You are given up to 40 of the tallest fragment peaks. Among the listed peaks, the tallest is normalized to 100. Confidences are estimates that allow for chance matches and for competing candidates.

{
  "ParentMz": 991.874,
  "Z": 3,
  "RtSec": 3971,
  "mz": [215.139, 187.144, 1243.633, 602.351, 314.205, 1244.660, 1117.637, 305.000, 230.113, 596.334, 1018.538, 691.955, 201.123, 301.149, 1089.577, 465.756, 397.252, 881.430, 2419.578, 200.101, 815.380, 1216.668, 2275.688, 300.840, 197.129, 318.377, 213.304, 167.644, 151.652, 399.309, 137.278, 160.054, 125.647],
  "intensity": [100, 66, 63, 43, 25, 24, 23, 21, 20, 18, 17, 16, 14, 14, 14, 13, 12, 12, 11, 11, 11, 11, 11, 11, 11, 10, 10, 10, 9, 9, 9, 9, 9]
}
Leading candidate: TLVTQAPVGVMVGHLQVPGLTGSEPASLSK (prob. 0.60)
Neutral mass: 2972.600 Da
Peaks accounted for: a2 at 187.144 | b2-H2O at 197.129 | int. QA at 200.101 | int. VT at 201.123 | b2 at 215.139 | int. TQ at 230.113 | int. TQA at 301.149 | b3 at 314.205 | b6-H2O at 596.334 | y6 at 602.351 | y11 at 1089.577 | y13 at 1243.633

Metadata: The biological source of the sample is Mycobacterium tuberculosis. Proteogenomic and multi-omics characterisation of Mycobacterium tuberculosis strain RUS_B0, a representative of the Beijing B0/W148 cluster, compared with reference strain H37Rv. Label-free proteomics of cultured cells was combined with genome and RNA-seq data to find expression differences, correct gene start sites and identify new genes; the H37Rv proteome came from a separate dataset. Recorded for this sample: material: cells; medium: Middlebrook 7H9 with OADC; extract: whole-cell lysate, in-gel trypsin digest. Proteolytic enzyme: trypsin. These spectra were measured on Q Exactive.